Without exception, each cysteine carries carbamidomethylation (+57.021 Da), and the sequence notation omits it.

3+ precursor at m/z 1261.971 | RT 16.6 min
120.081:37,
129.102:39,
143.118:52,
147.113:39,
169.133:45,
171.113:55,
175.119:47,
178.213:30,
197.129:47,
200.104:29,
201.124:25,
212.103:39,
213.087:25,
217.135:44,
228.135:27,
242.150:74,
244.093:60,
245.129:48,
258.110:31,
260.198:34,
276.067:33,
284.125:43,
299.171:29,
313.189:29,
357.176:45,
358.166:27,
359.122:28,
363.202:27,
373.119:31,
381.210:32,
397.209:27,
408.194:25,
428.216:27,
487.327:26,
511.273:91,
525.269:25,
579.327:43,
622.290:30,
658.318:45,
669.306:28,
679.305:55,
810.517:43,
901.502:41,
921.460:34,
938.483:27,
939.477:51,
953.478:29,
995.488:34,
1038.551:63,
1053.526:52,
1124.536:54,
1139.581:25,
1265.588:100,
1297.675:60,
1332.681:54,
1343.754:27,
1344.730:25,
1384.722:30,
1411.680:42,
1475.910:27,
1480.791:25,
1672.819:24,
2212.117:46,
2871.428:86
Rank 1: GLAADQTEALFVGDAILSVNGEDLSSATHDEAVQVLK
Confidence: 0.90
Also possible: none in contention
Modifications: none; Elemental formula: C163H263N43O60; Calculated mass: 3782.8850 Da; Intensity explained: 36%; Backbone bonds with an ion: 12 of 36; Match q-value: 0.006; Observed mass: 3782.891 Da
Matched peaks: y1 +K (147.113), y2 +L (260.198), y4 +QV (487.327), y8 (901.502), y9 +H (1038.551), y12 +SAT (1297.675), y13 +S (1384.722), y21 (2212.117), b2 +GL (171.113), b3 +A (242.150), b4 +A (313.189), b5 +D (428.216), y1-H2O (129.102), y9-NH3++ (511.273), y14-NH3 (1480.791), a2 (143.118), internal GDA (244.093), internal AAD (258.110), internal AVQ (299.171), internal GDAI (357.176), immonium F (120.081)

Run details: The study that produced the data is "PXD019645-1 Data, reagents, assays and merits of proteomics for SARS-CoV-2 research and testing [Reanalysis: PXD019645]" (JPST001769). Enzymatic digestion was performed using trypsin. Mass spectrometer used: Orbitrap Fusion Lumos.